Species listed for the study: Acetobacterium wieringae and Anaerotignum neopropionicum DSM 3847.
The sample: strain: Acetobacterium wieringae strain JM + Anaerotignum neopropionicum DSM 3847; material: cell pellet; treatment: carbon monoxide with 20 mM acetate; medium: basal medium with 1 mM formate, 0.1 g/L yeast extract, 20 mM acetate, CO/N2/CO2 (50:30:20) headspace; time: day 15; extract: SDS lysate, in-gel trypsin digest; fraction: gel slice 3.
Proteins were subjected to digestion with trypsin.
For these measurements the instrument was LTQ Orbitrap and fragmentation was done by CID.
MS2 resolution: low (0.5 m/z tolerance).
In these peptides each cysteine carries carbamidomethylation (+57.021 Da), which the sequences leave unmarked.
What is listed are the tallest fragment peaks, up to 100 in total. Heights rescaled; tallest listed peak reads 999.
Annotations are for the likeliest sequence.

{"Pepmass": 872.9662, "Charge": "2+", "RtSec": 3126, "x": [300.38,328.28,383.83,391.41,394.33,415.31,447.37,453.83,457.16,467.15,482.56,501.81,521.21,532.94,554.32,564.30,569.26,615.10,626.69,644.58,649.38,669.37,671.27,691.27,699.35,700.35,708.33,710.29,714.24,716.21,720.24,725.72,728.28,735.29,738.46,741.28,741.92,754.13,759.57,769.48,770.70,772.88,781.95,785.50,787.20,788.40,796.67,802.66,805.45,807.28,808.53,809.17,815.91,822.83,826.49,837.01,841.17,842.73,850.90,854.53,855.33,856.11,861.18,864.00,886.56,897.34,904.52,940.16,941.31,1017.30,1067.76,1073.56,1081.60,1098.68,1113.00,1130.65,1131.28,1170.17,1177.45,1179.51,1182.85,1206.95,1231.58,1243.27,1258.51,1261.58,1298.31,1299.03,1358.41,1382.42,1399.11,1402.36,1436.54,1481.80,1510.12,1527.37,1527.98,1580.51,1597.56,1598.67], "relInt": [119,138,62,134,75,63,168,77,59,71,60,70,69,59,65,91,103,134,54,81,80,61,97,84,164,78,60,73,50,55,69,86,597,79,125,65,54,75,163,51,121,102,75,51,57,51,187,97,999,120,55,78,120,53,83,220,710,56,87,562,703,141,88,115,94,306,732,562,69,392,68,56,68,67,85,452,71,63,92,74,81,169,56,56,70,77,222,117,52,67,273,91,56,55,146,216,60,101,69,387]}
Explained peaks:
y6	691.27
y7	805.45
y8	904.52
y9	1017.30
y10	1130.65
y11	1261.58
b6	615.10
b7	728.28
b8	841.17
b9	940.16
b12	1298.31
b14	1527.37
b15	1598.67
y7-H2O	787.20
b7-H2O	710.29
b13-NH3	1382.42
b15-H2O	1580.51
precursor-H2O++	864.00
b9 isotope	941.31
Proposed peptide: AADIIMILVNDETQAK (secure, 99%)
Modified residues: none; Precursor mass error: +5.8 ppm; Matched intensity: 42%; Bond coverage: 9 of 15; Species: Anaerotignum neopropionicum; Measured neutral mass: 1743.918 Da